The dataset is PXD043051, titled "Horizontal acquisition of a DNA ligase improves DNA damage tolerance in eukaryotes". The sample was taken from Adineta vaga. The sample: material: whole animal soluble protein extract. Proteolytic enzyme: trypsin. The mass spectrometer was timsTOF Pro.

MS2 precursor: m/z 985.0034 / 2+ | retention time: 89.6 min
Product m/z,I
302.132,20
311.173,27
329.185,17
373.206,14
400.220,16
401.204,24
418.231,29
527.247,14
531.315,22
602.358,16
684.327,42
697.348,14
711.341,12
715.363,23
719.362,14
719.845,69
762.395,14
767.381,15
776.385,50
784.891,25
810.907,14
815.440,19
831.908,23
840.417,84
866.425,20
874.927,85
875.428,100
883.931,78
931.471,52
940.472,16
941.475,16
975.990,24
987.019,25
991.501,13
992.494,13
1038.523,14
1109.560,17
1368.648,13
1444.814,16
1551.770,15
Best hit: ATEVGSAVVHSAEEALQSLA
How sure: very high, 99%
Formula: C83H137N23O32
Monoisotopic mass: 1967.9800 Da
Precursor mass error: +6.2 ppm
Bond coverage: 11 of 19
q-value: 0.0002
From protein: Uncharacterized protein (XAT740_LOCUS37322, A0A815Q5U5)
Order taken from the database: A1-E3, G5-V8, V9-S11
Ion assignments: 302.13 (b3) | 311.17 (int. LQS-H2O) | 329.19 (int. LQS) | 373.21 (a4) | 400.22 (y4-H2O) | 401.20 (b4) | 418.23 (y4) | 527.25 (b6-H2O) | 531.32 (y5) | 602.36 (y6) | 684.33 (b14(2+)) | 697.35 (b8-H2O) | 715.36 (b8) | 719.85 (b15(2+)) | 767.38 (b16-H2O(2+)) | 776.39 (b16(2+)) | 831.91 (b17-NH3(2+)) | 840.42 (b17(2+)) | 874.93 (b18-H2O(2+)) | 875.43 (b18-NH3(2+)) | 883.93 (b18(2+)) | 931.47 (y9) | 940.47 (b19(2+)) | 975.99 (precursor-H2O(2+)) | 1038.52 (b11) | 1109.56 (b12) | 1551.77 (b16)